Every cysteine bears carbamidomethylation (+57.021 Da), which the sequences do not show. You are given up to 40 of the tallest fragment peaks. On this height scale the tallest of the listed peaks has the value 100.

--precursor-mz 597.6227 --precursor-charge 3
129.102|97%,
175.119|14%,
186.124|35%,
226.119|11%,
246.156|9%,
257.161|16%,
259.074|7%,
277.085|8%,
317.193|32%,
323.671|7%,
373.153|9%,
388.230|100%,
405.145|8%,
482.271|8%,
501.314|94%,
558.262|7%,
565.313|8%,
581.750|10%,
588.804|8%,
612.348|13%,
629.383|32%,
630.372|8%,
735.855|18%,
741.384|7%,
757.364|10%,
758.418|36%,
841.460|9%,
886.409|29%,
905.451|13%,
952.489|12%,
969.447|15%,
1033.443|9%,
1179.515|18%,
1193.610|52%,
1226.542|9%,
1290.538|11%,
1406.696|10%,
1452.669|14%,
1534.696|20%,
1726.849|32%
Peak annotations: 175.12 y1+ | 246.16 y2+ | 317.19 y3+ | 388.23 y4+ | 501.31 y5+ | 758.42 y7+ | 905.45 y8+ | 1534.70 y13+ | 257.16 b3+ | 482.27 b5+ | 757.36 b7+ | 886.41 b8+ | 1033.44 b9+ | 581.75 b10++ | 1290.54 b11+ | 612.35 y6-NH3+ | 741.38 y7-NH3+ | 969.45 b9-CH4SO+ | 1226.54 b11-CH4SO+ | 186.12 int GK | 226.12 int PQ | 259.07 int EM[Oxidation]-H2O | 277.09 int EM[Oxidation] | 373.15 int PQM[Oxidation] | 405.15 int M[Oxidation]QE
Putative peptide: AGKPQM[Oxidation]QEM[Oxidation]EQLAAAR
Certainty: 99%
Could also be: -
Modifications: oxidation on M6 and oxidation on M9 | Molecular formula: C72H123N23O26S2 | Error: +0.7 ppm | Intensity explained: 62% | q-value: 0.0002 | Observed mass: 1789.846 Da | Order taken from the database: A1-K3, P4-Q5, M6-Q7

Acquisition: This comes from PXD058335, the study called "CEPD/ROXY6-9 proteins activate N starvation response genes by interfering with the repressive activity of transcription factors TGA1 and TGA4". Taxonomy: Arabidopsis thaliana. Sample details: strain: Col-0; material: root; treatment: biotin 150 µM, 1 h; extract: streptavidin pull-down of biotinylated proteins. Proteins were cut into peptides with trypsin. The instrument was Q Exactive HF. The software merged each recognised isotope cluster into one peak at charge 1.